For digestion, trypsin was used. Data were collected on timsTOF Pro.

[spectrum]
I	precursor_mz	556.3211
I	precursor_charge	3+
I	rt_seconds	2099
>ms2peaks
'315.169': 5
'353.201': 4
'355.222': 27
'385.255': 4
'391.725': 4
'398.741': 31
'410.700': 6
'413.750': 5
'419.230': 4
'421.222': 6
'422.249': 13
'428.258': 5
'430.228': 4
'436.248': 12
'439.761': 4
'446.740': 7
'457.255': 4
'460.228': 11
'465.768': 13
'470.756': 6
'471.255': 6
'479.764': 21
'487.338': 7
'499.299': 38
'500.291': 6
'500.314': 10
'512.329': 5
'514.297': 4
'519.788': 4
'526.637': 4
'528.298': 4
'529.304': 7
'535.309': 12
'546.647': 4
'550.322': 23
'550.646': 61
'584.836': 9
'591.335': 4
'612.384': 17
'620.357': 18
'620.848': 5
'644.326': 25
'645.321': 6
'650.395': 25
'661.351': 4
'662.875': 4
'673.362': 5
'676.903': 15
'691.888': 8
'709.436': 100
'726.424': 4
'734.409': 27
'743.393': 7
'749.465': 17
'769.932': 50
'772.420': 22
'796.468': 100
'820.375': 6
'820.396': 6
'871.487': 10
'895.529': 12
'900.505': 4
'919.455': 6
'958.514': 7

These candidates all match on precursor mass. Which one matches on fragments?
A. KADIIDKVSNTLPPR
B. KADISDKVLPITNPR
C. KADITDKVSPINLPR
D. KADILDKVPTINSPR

C, namely KADITDKVSPINLPR.

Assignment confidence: 99%
Assigned peaks: y3 at 385.255; y4 at 499.299; y5 at 612.384; y6 at 709.436; y6(2+) at 355.222; y7 at 796.468; y7(2+) at 398.741; y8 at 895.529; y9(2+) at 512.329; y11(2+) at 620.357; y12(2+) at 676.903; y13(2+) at 734.409; y14(2+) at 769.932; b3 at 315.169; b4 at 428.258; b5 at 529.304; b6 at 644.326; b7 at 772.420; b8 at 871.487; b8(2+) at 436.248; b9 at 958.514; b9(2+) at 479.764; b10(2+) at 528.298; b11(2+) at 584.836; y8-NH3(2+) at 439.761; b9-H2O(2+) at 470.756; b9-NH3(2+) at 471.255; precursor-H2O(3+) at 550.322; precursor-NH3(3+) at 550.646; internal DKVS at 430.228